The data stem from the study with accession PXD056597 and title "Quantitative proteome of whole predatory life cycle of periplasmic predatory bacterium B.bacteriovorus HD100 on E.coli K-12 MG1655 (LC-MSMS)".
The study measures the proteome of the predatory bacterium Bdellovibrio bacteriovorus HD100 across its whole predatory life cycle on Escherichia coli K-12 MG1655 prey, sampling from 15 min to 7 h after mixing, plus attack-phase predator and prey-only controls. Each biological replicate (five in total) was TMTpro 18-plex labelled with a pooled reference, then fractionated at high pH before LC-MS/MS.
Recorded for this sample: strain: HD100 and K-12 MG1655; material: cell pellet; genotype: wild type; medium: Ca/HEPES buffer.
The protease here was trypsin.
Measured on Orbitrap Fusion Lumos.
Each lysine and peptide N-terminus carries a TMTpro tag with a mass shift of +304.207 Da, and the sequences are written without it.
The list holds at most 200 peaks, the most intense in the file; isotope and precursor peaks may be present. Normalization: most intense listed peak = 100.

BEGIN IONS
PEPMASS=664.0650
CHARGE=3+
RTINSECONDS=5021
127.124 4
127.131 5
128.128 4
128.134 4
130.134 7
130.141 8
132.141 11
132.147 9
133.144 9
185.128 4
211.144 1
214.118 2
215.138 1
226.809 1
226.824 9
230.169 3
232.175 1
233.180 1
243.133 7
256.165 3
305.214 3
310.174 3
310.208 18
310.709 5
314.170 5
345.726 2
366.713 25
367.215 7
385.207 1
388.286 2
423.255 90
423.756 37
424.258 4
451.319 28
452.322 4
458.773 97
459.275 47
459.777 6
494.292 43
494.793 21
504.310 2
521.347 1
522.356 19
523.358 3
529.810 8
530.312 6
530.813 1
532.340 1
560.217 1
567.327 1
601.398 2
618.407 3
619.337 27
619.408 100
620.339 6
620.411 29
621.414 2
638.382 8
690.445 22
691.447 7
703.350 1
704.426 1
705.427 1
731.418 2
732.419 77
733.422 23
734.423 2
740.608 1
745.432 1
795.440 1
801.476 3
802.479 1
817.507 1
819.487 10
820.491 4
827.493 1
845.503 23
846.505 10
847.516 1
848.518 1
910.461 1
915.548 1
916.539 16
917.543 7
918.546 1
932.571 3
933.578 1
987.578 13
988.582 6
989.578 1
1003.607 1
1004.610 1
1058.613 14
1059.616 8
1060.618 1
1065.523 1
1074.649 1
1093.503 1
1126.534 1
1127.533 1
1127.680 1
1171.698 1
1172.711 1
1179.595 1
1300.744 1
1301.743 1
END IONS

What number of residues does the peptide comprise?
The peptide has 14 residues.

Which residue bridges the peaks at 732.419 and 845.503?
Difference 113.084, in line with leucine or isoleucine (L/I) (residue mass 113.084).

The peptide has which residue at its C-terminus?
Lysine [K].

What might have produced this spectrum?
QADLLAAALEAPAK - 99%

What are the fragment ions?
619.408 y3, 732.419 b4, 620.411 y3 isotope, 451.319 y1, 619.337 b3, 733.422 b4 isotope, 845.503 b5, 690.445 y4, 522.356 y2, 310.208 y3^2+, 916.539 b6, 1058.613 b8, 987.578 b7, 132.141 tag reporter, 819.487 y5, 846.505 b5 isotope, 132.147 tag reporter, 133.144 tag reporter, 1059.616 b8 isotope, 130.141 tag reporter, 243.133 internal-LE, 691.447 y4 isotope, 130.134 tag reporter, 917.543 b6 isotope, 988.582 b7 isotope, 620.339 b3 isotope, 310.709 y3^2+ isotope, 127.131 tag reporter, 314.170 internal-ALE, 452.322 y1 isotope, 128.128 tag reporter, 127.124 tag reporter, 185.128 internal-LA, 128.134 tag reporter, 820.491 y5 isotope, 523.358 y2 isotope, 932.571 y6, 801.476 y5-H2O, 305.214 cleaved tag, 256.165 internal-LAA, 621.414 y3 2nd isotope, 734.423 b4 2nd isotope, 345.726 y4^2+, 601.398 y3-H2O, 504.310 b2, 214.118 internal-AAA, 802.479 y5-H2O isotope, 817.507 a5, 385.207 internal-AALE, 1171.698 b9, 933.578 y6 isotope, 1003.607 y7, 1301.743 b10 isotope, 704.426 a4, 215.138 internal-LE-CO, 1300.744 b10, 1060.618 b8 2nd isotope, 918.546 b6 2nd isotope, 1172.711 b9 isotope, 827.493 b5-H2O, 1004.610 y7 isotope, 1074.649 y8, 989.578 b7 2nd isotope, 915.548 y6-NH3, 705.427 a4 isotope, 1127.680 y9-H2O

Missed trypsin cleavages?
The peptide contains none.